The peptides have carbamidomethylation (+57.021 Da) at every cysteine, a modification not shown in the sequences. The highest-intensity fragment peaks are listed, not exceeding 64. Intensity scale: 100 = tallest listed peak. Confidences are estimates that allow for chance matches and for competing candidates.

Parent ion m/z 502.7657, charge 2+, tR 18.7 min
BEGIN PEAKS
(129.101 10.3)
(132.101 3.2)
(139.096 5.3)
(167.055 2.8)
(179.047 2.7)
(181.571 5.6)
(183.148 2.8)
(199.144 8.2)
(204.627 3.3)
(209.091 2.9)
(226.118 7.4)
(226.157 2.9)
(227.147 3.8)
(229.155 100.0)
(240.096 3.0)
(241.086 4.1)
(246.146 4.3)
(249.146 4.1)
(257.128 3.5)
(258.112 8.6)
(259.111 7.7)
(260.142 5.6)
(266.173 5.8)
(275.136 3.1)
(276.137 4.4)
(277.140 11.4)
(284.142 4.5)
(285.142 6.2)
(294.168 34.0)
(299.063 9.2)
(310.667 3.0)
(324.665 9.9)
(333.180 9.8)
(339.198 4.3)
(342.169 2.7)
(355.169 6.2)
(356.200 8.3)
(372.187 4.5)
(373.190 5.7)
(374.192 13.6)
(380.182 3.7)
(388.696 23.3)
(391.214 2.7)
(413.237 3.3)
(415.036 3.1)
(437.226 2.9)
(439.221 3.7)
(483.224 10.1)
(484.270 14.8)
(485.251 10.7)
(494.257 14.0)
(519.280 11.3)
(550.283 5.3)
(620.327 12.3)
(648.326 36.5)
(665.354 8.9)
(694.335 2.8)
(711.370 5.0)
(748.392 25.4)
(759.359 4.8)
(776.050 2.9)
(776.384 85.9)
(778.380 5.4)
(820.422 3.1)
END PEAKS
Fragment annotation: 132.101 y1 +L, 229.155 y2 +P, 711.370 y6, 294.168 b2 +RH, 391.214 b3 +P, 519.280 b4 +Q, 260.142 b4 2+, 648.326 b5 +E, 324.665 b5 2+, 776.384 b6 +Q, 388.696 b6 2+, 437.226 b7 2+ +P, 694.335 y6-NH3, 277.140 b2-NH3, 374.192 b3-NH3, 759.359 b6-NH3, 380.182 b6-NH3 2+, 266.173 a2, 620.327 a5, 748.392 a6, 494.257 precursor-NH3 2+, 226.118 int PQ, 483.224 int PQEQ
Proposed sequence: RHPQEQPL
Estimated confidence: 0.99
Modifications: none; Formula: C43H69N15O13; Calculated monoisotopic mass: 1003.5199 Da; Precursor mass error: -3.1 ppm; Bonds covered: 6 of 7; Organism: Homo sapiens; Stretches of unproven order: R1-H2

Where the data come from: The sample under study is from Homo sapiens. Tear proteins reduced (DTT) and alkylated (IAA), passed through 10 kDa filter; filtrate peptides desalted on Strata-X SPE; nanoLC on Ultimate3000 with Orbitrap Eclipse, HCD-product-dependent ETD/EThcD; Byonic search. Conditions of this sample: material: tear fluid; extract: endogenous peptides (10 kDa filtrate). The samples were not digested with a protease. Fragment spectra were generated by HCD and measured on Orbitrap Eclipse.